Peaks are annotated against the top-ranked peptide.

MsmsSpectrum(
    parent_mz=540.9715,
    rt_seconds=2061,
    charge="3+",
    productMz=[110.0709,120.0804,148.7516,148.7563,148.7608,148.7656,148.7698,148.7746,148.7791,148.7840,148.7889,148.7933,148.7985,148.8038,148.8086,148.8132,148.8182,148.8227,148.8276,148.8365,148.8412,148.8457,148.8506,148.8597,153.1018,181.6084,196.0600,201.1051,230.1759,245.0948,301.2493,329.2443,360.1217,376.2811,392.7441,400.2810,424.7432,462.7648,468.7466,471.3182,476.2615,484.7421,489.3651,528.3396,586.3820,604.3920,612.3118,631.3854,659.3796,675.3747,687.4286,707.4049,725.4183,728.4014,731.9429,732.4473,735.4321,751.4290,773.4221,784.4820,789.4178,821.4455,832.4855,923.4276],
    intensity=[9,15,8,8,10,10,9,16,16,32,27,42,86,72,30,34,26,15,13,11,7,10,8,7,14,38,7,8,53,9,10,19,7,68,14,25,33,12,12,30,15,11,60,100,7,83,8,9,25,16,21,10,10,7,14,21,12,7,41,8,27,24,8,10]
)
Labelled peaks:
301.2493,a1
329.2443,b1
376.2811,y1
392.7441,y5-CH4SO(2+)
400.2810,b2
424.7432,y5(2+)
471.3182,b3
489.3651,y2
528.3396,b4
586.3820,y3-H2O
604.3920,y3
631.3854,a5
659.3796,b5
687.4286,y4-CH4SO
751.4290,y4
773.4221,b6
784.4820,y5-CH4SO
Peptide candidates:
1. (+229.16)-VAAGMNPM(+15.99)DLK(+229.16) (60%)
2. (+229.16)-VAAGM(+15.99)NPMDLK(+229.16) (35%)
From protein: Chaperonin GroEL (groEL, P0A6F7); Measured neutral mass: 1619.893 Da

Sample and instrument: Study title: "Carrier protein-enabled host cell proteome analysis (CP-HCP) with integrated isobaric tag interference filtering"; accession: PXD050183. The origin of the sample is Escherichia coli. The sample: strain: DH5-alpha; material: cell lysate digest; medium: LB broth. Cleaved with trypsin. Fragmentation: HCD; instrument: Orbitrap Fusion.